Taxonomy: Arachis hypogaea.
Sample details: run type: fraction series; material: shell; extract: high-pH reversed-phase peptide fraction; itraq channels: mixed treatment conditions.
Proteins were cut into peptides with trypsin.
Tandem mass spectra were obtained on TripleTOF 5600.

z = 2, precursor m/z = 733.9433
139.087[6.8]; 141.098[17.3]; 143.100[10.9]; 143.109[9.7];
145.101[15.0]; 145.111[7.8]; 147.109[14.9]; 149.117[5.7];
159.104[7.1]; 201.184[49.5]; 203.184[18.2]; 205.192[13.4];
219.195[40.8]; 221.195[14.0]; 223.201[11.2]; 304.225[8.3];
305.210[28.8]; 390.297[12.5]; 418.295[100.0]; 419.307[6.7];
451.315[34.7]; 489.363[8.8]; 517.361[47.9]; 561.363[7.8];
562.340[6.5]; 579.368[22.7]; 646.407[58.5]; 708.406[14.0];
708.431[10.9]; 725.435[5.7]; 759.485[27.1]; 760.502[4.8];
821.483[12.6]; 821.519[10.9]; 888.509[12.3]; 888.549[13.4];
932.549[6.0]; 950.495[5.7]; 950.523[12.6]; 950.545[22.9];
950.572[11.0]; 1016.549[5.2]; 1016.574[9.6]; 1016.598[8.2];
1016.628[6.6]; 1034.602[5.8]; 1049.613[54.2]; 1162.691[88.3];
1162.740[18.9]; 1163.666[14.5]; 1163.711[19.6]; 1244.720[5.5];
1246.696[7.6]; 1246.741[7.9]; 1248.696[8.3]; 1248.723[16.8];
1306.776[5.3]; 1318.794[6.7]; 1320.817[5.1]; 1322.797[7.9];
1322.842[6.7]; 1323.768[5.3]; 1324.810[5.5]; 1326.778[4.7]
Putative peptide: (+304.21)-LVEIEQK(+304.21)
Confidence: almost certain, 99%
Close rivals: none
Elemental formula: C52[13C]14H115N15[15N]2O19 | Precursor error: -16.7 ppm | Intensity explained: 45% | Backbone bonds with an ion: 6 of 6 | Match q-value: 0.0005 | Order not shown by the fragments: none
Fragment ions:
intact tag: 305.210
a1: 390.297
b1: 418.295
y1: 451.315
a2: 489.363
b2: 517.361
y2-H2O: 561.363
y2-NH3: 562.340
y2: 579.368
b3: 646.407
y3: 708.431
parent-NH3++: 725.435
b4: 759.485
y4: 821.519
b5: 888.549
y5-H2O: 932.549
y5: 950.545
b6: 1016.598
y6: 1049.613